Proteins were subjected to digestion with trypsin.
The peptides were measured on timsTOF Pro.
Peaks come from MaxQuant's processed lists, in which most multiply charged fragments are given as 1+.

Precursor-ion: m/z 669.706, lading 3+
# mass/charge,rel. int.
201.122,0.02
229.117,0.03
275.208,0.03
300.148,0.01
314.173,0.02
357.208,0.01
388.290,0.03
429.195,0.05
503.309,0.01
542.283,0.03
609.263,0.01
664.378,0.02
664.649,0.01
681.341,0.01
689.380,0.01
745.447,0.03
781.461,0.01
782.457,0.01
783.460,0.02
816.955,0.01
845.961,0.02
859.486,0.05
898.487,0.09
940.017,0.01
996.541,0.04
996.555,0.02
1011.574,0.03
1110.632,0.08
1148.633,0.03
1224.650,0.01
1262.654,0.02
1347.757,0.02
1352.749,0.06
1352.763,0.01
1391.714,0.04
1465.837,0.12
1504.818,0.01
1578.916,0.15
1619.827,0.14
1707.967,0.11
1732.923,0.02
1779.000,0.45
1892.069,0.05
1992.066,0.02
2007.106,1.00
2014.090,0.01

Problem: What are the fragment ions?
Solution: 2007.106 -> prec, 1779.000 -> y15, 1578.916 -> y13, 1619.827 -> b14, 1465.837 -> y12, 1707.967 -> y14, 898.487 -> b8, 1352.749 -> y11, 429.195 -> b4, 859.486 -> y7, 1892.069 -> y16, 996.541 -> y8, 542.283 -> b5, 1011.574 -> b9, 229.117 -> b2, 275.208 -> y2, 745.447 -> y6, 1148.633 -> b10, 388.290 -> y3, 1732.923 -> b15, 783.460 -> b7, 314.173 -> internal-IAE, 845.961 -> y14-NH3 2+, 201.122 -> a2, 1262.654 -> b11, 1504.818 -> b13, 1224.650 -> y10, 503.309 -> y4, 781.461 -> y13-NH3 2+

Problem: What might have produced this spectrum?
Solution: DIAEIIKDIHNLEDIKK (confident)

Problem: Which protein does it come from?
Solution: Laminin subunit gamma-1 (Lamc1, P02468), residues 1576 to 1592.

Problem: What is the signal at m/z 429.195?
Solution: Peak at m/z 429.195, assigned b4: the first 4 residues (DIAE), charge 1+.

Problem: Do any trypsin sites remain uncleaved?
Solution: The number of missed sites is 2: after K7 and K16.

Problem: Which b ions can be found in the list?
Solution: b2, b4, b5, b7, b8, b9, b10, b11, b13, b14 and b15.